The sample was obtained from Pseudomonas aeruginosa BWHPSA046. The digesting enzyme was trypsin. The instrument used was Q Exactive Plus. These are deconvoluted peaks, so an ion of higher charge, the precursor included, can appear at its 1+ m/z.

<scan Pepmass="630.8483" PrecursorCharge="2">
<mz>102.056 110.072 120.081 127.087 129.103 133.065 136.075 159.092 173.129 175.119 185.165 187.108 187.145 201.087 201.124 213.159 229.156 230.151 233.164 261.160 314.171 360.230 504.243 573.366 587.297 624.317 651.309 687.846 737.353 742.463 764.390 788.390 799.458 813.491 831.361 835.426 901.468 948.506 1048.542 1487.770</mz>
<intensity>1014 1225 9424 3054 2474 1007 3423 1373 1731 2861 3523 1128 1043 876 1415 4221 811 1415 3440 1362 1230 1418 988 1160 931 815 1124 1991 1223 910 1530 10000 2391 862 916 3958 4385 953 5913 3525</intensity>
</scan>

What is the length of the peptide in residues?
A total of 11 residues.

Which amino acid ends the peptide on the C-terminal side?
Arginine, written R.

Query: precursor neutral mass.
Subtract 1.00728 from the m/z and multiply the result by 2: 1259.682 Da.

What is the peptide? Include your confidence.
VLFLGQVEEAR - 0.99

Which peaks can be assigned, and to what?
102.056 -> imm E, 120.081 -> imm F, 175.119 -> y1+, 185.165 -> a2+, 201.087 -> internal EA, 213.159 -> b2+, 233.164 -> internal LF-CO, 261.160 -> internal LF, 360.230 -> b3+, 504.243 -> y4+, 788.390 -> y7+, 901.468 -> y8+, 1048.542 -> y9+

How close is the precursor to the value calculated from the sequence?
By calculation the m/z is 630.8510, which means an error of -4.2 ppm.

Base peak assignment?
mz=788.390; ion=y7+; description=the last 7 residues (GQVEEAR), charge 1+

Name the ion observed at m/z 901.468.
The peak at m/z 901.468 is y8+: the last 8 residues (LGQVEEAR), charge 1+.